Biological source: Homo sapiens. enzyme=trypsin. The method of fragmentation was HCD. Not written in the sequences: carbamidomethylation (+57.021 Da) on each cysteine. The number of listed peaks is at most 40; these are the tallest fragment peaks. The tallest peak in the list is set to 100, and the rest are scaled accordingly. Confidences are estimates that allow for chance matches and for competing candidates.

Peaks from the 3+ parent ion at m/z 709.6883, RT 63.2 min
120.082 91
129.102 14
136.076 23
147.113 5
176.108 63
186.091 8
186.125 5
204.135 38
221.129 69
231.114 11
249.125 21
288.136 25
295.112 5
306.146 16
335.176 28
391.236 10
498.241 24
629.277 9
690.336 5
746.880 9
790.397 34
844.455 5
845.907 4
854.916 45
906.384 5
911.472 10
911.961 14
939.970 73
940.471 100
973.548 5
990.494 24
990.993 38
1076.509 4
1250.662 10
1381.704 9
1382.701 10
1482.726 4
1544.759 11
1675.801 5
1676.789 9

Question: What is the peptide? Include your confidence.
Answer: FTGLESIFRAVNYMYMGK [0.99]

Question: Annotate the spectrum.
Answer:
940.471: y16^2 iso1
120.082: immonium F
939.970: y16^2
221.129: a2
854.916: y14^2
990.993: y17^2 iso1
204.135: y2
790.397: y13^2
335.176: y3
288.136: b3-H2O
990.494: y17^2
498.241: y4
136.076: immonium Y
249.125: b2
306.146: b3
129.102: y1-H2O
231.114: b2-H2O
746.880: y12^2
629.277: y5
690.336: y11^2
186.125: y2-H2O
295.112: internal-YM
147.113: y1
906.384: y7
845.907: y14-H2O^2

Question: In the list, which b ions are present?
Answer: b2 and b3.

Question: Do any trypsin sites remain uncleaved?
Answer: Cleavage was missed after R9, for a total of 1.

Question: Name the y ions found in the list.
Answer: y1, y2, y3, y4, y5, y7, y11, y12, y13, y14, y16 and y17.

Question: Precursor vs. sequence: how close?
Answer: By calculation the m/z is 709.6849, which means an error of +4.8 ppm.